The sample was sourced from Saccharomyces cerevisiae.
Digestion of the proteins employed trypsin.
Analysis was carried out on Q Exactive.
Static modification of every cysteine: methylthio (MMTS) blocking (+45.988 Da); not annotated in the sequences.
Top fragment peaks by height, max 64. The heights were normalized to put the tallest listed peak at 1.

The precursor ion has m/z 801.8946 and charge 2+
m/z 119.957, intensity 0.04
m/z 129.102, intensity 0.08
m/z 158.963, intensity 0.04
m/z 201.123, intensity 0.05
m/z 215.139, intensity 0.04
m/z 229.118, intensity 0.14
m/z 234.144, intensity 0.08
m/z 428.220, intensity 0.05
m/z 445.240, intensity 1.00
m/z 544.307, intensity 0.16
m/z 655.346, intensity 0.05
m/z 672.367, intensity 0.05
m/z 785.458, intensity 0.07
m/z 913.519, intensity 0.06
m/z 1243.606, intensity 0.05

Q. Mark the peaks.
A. 234.144 (y2), 445.240 (y4), 544.307 (y5), 672.367 (y6), 785.458 (y7), 229.118 (b2), 129.102 (y1-H2O), 655.346 (y6-NH3), 201.123 (a2)

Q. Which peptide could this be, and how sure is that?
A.
- LDMTNDGAIQVPNSK: 0.99

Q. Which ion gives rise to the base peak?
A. m/z 445.240 is y4: the last 4 residues (PNSK), charge 1+.

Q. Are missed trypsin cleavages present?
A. None present.